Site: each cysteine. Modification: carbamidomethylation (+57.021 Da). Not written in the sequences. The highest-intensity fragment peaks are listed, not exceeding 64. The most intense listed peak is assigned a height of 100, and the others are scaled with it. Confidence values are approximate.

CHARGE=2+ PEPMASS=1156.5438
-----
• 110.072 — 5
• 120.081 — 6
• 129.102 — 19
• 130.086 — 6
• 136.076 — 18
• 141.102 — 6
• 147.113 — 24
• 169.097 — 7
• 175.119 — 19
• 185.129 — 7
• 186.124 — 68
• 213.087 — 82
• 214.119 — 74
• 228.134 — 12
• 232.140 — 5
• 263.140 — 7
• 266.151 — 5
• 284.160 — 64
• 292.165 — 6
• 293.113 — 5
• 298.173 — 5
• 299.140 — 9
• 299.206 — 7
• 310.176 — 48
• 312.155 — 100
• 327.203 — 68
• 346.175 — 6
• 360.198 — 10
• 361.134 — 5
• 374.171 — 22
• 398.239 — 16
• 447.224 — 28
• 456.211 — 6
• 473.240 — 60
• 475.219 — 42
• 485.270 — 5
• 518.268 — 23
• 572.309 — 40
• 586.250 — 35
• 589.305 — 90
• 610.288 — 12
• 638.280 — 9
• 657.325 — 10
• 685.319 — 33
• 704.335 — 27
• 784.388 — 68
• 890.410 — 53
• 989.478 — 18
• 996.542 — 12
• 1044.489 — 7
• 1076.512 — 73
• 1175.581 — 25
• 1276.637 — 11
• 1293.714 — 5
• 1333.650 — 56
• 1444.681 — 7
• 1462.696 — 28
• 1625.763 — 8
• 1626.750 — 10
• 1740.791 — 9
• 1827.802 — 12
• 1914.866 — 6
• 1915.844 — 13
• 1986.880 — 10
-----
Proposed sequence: NVLASSDYEGTVSVWDAGTGQR 0.99
Elemental formula: C98H150N28O37
Theoretical neutral mass: 2311.0717 Da
Precursor mass error: +0.6 ppm
Bonds covered: 18 of 21
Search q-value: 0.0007
Residues the ladder does not order: N1-V2, G18-T19, G20-Q21
Assignments:
136.076 Y immonium
175.119 y1
185.129 LA internal
186.124 a2
214.119 b2
293.113 YE internal
299.206 a3
310.176 b3-NH3
327.203 b3
360.198 y3
361.134 ASSD internal
398.239 b4
485.270 b5
518.268 y5
572.309 b6
589.305 y6
704.335 y7
890.410 y8
989.478 y9
1076.512 y10
1175.581 y11
1276.637 y12
1333.650 y13
1444.681 y14-H2O
1462.696 y14
1625.763 y15
1740.791 y16
1827.802 y17
1914.866 y18

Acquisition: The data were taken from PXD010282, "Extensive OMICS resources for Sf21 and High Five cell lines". Species listed for the study: Spodoptera frugiperda and Trichoplusia ni. Experimental condition: strain: Sf21; material: cells; extract: tryptic peptides, high pH reversed-phase prefractionated; method: MaxQuant Andromeda peak list, HCD FTMS. Protein digestion was performed with trypsin. Fragment peaks have been charge-reduced to 1+ wherever their charge could be determined.